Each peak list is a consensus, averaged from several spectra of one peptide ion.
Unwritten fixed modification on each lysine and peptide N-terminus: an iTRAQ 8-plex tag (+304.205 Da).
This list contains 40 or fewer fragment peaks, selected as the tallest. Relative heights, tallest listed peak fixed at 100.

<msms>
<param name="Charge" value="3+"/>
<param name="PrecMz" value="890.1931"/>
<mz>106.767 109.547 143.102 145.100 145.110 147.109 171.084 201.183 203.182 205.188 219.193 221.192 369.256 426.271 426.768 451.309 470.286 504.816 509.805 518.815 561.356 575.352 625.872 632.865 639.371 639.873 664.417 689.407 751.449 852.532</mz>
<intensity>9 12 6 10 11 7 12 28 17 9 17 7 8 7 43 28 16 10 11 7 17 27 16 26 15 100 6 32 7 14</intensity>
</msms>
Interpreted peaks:
ion	m/z
y1 +K	451.309
y4 +GGV	664.417
y5 +S	751.449
b1^2 +K	369.256
b2 +D	852.532
b2^2	426.768
b3^2 +S	470.286
b4^2 +P	518.815
b5^2 +L	575.352
b6^2 +E	639.873
b7^2 +V	689.407
b4-H2O^2	509.805
int VVLN	426.271
Sequence: KDSPLEVVVLNDSGGVK
Chance of being right: 95%
Elemental formula: C97[13C]21H202N29[15N]3O36
Calculated mass: 2667.5575 Da
Intensity explained: 57%
From protein: Glyceraldehyde-3-phosphate dehydrogenase GAPB, chloroplastic (GAPB, P25857)
Position in protein: 104-120
Protein's organism: Arabidopsis thaliana
Order not fixed by the main ion series: V8-D12, G14-V16

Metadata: Derived from Arabidopsis thaliana. The data were collected using HCD fragmentation.